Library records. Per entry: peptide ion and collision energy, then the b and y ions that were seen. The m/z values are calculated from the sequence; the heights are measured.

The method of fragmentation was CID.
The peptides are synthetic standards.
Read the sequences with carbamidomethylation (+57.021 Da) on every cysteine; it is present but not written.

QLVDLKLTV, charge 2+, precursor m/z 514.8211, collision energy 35
219.134 | 0.18 (y2) / 242.150 | 0.18 (b2) / 287.202 | 0.01 (y5++) / 332.218 | 0.07 (y3) / 341.218 | 0.13 (b3) / 349.216 | 0.01 (b6++) / 394.250 | 0.22 (y7++) / 405.758 | 0.01 (b7++)
450.792 | 0.01 (y8++) / 456.245 | 0.19 (b4) / 456.282 | 0.19 (b8++) / 460.313 | 1.00 (y4) / 569.329 | 0.08 (b5) / 573.397 | 0.28 (y5) / 688.424 | 0.57 (y6) / 697.424 | 0.03 (b6)
787.492 | 0.52 (y7) / 810.508 | 0.05 (b7) / 900.576 | 0.01 (y8) / 911.556 | 0.04 (b8)

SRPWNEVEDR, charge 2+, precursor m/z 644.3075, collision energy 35
244.140 | 0.19 (b2) / 290.146 | 0.43 (y2) / 321.161 | 0.01 (b5++) / 324.153 | 0.02 (y5++) / 341.193 | 0.02 (b3) / 381.175 | 0.01 (y6++) / 385.683 | 0.04 (b6++) / 419.188 | 0.05 (y3)
435.217 | 0.01 (b7++) / 474.215 | 0.04 (y7++) / 518.257 | 0.24 (y4) / 522.741 | 0.36 (y8++) / 527.273 | 0.09 (b4) / 557.252 | 0.08 (b9++) / 647.299 | 0.02 (y5) / 761.342 | 0.14 (y6)
770.358 | 0.26 (b6) / 869.426 | 0.14 (b7) / 947.422 | 0.05 (y7) / 998.469 | 0.86 (b8) / 1044.474 | 1.00 (y8) / 1113.496 | 0.92 (b9) / 1200.576 | 0.01 (y9)

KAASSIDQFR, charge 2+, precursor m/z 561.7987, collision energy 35
175.119 | 0.03 (y1) / 200.139 | 0.05 (b2) / 223.124 | 0.01 (b5++) / 271.176 | 0.06 (b3) / 322.187 | 0.05 (y2) / 337.179 | 0.01 (b7++) / 358.208 | 0.05 (b4) / 383.198 | 0.01 (y6++)
401.209 | 0.02 (b8++) / 445.241 | 0.05 (b5) / 450.246 | 0.79 (y3) / 462.233 | 0.01 (y8++) / 565.273 | 0.05 (y4) / 673.352 | 0.54 (b7) / 678.357 | 0.20 (y5) / 765.389 | 0.34 (y6)
801.410 | 0.04 (b8) / 852.421 | 0.42 (y7) / 923.458 | 0.87 (y8) / 948.479 | 0.06 (b9) / 994.495 | 1.00 (y9)

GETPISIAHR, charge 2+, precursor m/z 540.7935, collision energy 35
175.119 | 0.02 (y1) / 187.071 | 0.05 (b2) / 288.119 | 0.08 (b3) / 292.169 | 0.01 (y5++) / 312.178 | 0.07 (y2) / 348.711 | 0.01 (y6++) / 383.215 | 0.17 (y3) / 385.172 | 0.01 (b4)
397.238 | 1.00 (y7++) / 447.761 | 0.65 (y8++) / 496.299 | 0.08 (y4) / 498.256 | 0.04 (b5) / 512.283 | 0.01 (y9++) / 583.331 | 0.29 (y5) / 585.288 | 0.02 (b6) / 696.415 | 0.06 (y6)
698.372 | 0.03 (b7) / 769.409 | 0.01 (b8) / 793.468 | 0.47 (y7) / 894.516 | 0.03 (y8) / 906.468 | 0.06 (b9)

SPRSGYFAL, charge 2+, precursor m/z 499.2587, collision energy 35
132.102 | 0.01 (y1) / 185.092 | 0.01 (b2) / 203.139 | 0.09 (y2) / 243.127 | 0.01 (b5++) / 341.193 | 0.04 (b3) / 350.207 | 0.04 (y3) / 398.193 | 0.08 (b7++) / 407.216 | 0.01 (y7++)
428.225 | 0.01 (b4) / 433.711 | 1.00 (b8++) / 485.247 | 0.01 (b5) / 513.271 | 0.01 (y4) / 570.292 | 0.01 (y5) / 648.310 | 0.11 (b6) / 657.324 | 0.01 (y6) / 795.378 | 0.26 (b7)
813.425 | 0.01 (y7) / 866.416 | 0.28 (b8) / 910.478 | 0.01 (y8)

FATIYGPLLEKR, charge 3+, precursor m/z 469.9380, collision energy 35
152.111 | 0.01 (y2++) / 175.119 | 0.01 (y1) / 219.113 | 0.12 (b2) / 273.174 | 0.01 (y4++) / 303.214 | 0.03 (y2) / 320.160 | 0.03 (b3) / 329.716 | 0.01 (y5++) / 378.242 | 0.01 (y6++)
406.753 | 0.14 (y7++) / 432.257 | 0.01 (y3) / 433.245 | 0.03 (b4) / 488.285 | 0.41 (y8++) / 544.827 | 0.22 (y9++) / 545.341 | 0.22 (y4) / 595.351 | 1.00 (y10++) / 596.308 | 0.15 (b5)
617.348 | 0.01 (b11++) / 630.869 | 0.09 (y11++) / 653.329 | 0.01 (b6) / 658.425 | 0.01 (y5) / 755.477 | 0.01 (y6) / 812.499 | 0.01 (y7) / 863.466 | 0.01 (b8) / 975.562 | 0.01 (y8)
976.550 | 0.01 (b9) / 1088.646 | 0.01 (y9) / 1105.593 | 0.01 (b10)

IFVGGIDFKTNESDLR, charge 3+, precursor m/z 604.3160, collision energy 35
175.119 | 0.01 (y1) / 202.119 | 0.01 (y3++) / 261.160 | 0.10 (b2) / 288.203 | 0.01 (y2) / 310.156 | 0.01 (y5++) / 360.228 | 0.03 (b3) / 367.177 | 0.01 (y6++) / 403.230 | 0.01 (y3)
417.250 | 0.01 (b4) / 474.271 | 0.01 (b5) / 481.749 | 0.01 (y8++) / 489.276 | 0.01 (b9++) / 490.262 | 0.02 (y4) / 539.800 | 0.01 (b10++) / 555.283 | 0.06 (y9++) / 587.355 | 0.03 (b6)
596.822 | 0.01 (b11++) / 612.796 | 0.04 (y10++) / 619.305 | 0.01 (y5) / 661.343 | 0.01 (b12++) / 669.338 | 0.04 (y11++) / 697.849 | 0.07 (y12++) / 702.382 | 0.02 (b7) / 704.859 | 0.01 (b13++)
726.360 | 0.48 (y13++) / 733.348 | 0.01 (y6) / 762.372 | 0.02 (b14++) / 775.894 | 1.00 (y14++) / 818.914 | 0.01 (b15++) / 834.395 | 0.01 (y7) / 849.428 | 0.10 (y15++) / 849.451 | 0.10 (b8)
962.490 | 0.01 (y8) / 977.545 | 0.01 (b9) / 1078.593 | 0.01 (b10) / 1109.559 | 0.01 (y9) / 1192.636 | 0.01 (b11) / 1224.585 | 0.01 (y10) / 1337.670 | 0.01 (y11)

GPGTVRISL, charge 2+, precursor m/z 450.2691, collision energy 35
132.102 | 0.04 (y1) / 155.081 | 0.17 (b2) / 212.103 | 0.14 (b3) / 219.134 | 0.30 (y2) / 294.197 | 0.01 (y5++) / 313.151 | 0.36 (b4) / 332.218 | 0.10 (y3) / 341.206 | 0.04 (b7++)
344.721 | 0.01 (y6++) / 373.232 | 0.04 (y7++) / 384.722 | 0.51 (b8++) / 412.219 | 0.18 (b5) / 421.758 | 0.40 (y8++) / 488.319 | 0.47 (y4) / 568.320 | 0.20 (b6) / 587.388 | 1.00 (y5)
681.404 | 0.56 (b7) / 688.435 | 0.23 (y6) / 745.457 | 0.78 (y7) / 768.436 | 0.27 (b8) / 842.509 | 0.01 (y8)